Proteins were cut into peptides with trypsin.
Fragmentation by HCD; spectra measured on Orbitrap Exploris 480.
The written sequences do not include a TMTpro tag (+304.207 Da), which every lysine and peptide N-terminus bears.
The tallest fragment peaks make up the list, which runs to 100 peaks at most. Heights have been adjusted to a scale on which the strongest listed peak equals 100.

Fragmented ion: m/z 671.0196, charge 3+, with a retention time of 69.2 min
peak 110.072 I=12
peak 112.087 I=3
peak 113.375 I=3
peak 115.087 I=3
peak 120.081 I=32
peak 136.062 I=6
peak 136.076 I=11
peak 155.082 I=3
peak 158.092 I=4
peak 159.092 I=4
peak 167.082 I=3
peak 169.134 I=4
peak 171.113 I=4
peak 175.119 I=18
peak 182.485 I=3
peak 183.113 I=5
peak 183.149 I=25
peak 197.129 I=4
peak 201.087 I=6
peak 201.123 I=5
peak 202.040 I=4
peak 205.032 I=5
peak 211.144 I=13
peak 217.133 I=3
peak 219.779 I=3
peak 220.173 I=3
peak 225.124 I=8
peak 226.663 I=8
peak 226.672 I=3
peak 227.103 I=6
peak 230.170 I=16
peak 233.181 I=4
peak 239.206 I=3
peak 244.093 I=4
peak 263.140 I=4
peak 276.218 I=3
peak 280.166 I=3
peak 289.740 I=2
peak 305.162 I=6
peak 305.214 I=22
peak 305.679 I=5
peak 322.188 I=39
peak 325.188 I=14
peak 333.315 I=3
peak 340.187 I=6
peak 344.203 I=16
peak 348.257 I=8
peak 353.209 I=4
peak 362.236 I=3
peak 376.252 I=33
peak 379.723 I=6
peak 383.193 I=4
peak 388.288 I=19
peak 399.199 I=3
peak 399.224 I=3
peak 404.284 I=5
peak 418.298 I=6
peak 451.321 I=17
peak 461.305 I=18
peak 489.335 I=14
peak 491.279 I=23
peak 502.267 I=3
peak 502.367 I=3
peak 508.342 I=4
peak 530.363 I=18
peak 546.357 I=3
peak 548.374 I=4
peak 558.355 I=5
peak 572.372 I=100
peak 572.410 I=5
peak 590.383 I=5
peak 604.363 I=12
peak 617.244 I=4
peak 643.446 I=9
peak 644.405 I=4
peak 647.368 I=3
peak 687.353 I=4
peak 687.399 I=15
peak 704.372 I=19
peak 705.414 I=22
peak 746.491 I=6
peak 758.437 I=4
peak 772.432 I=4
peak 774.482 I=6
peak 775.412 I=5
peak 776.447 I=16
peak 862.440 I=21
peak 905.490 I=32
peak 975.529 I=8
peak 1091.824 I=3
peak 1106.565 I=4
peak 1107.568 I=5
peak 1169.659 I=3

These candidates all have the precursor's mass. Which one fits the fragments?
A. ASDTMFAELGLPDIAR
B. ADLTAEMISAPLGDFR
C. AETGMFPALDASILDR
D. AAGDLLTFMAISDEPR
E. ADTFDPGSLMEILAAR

B, ADLTAEMISAPLGDFR. A count of matched b and y ions gives 2 for A, 13 for B, 2 for C, 2 for D and 3 for E.

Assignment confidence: confident, 99%
Ion assignments:
322.188	y2
376.252	b1
120.081	immonium F
905.490	b6
491.279	b2
705.414	b4
305.214	whole tag
862.440	y8
704.372	y6
175.119	y1
776.447	b5
687.399	b4-18
604.363	b3
348.257	a1
975.529	y9
305.162	y2-17
775.412	y7
1107.568	y10 M+1
1106.565	y10
383.193	PLGD internal
758.437	b5-18
158.092	y1-17
112.087	immonium R-17